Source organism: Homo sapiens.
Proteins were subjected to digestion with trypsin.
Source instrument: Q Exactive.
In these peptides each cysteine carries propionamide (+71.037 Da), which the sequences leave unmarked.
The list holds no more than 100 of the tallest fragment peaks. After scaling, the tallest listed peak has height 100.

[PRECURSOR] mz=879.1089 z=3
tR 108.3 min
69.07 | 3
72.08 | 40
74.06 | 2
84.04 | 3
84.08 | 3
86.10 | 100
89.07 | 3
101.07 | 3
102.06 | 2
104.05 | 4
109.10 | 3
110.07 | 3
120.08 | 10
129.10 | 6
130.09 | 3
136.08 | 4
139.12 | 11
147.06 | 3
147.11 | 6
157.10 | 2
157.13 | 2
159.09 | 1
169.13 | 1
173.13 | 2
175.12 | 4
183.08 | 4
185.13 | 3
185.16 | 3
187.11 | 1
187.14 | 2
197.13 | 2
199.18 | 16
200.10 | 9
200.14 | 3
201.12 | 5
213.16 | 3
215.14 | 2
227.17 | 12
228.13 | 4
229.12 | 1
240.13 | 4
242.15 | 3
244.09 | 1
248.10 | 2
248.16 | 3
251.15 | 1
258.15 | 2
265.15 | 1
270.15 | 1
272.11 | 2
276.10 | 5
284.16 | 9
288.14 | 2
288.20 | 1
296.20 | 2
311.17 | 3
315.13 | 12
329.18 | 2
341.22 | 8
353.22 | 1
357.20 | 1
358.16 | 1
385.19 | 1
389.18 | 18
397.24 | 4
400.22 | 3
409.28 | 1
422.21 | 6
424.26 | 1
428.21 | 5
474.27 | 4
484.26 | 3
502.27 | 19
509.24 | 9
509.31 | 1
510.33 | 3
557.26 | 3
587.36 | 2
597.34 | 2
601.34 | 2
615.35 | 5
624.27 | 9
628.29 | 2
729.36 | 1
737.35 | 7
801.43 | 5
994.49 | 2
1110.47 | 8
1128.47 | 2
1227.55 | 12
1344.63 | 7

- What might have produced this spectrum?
  AQDIEAGDGTTSVVIIAGSLLDSCTK
Certainty: 99%

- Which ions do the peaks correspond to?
  y1 at 147.11, y1^2 at 74.06, y2 at 248.16, y3 at 422.21, y4 at 509.24, y5 at 624.27, y6 at 737.35, y9 at 994.49, b2 at 200.10, b3 at 315.13, b4 at 428.21, b5 at 557.26, b6 at 628.29, b14 at 1344.63, y1-H2O at 129.10, y1-NH3 at 130.09, b2-NH3 at 183.08, b12-H2O at 1128.47, b13-H2O at 1227.55, a4 at 400.22, internal IA-CO at 157.13, internal SL-CO at 173.13, internal IA at 185.13, internal VI-CO at 185.16, internal SV at 187.11, internal II-CO at 199.18, internal SL at 201.12, internal VI at 213.16, internal II at 227.17, internal DI at 229.12, internal GSL-H2O at 240.13, internal IAG at 242.15, internal QD at 244.09, internal CT-CO at 248.10, internal GSL at 258.15, internal CT at 276.10, internal IAGS at 329.18, internal DIE at 358.16, imm(V) at 72.08, imm(E-H2O) at 84.04, imm(K-NH3) at 84.08, imm(L/I) at 86.10, imm(Q) at 101.07, imm(E) at 102.06

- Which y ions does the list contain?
  y1, y2, y3, y4, y5, y6 and y9.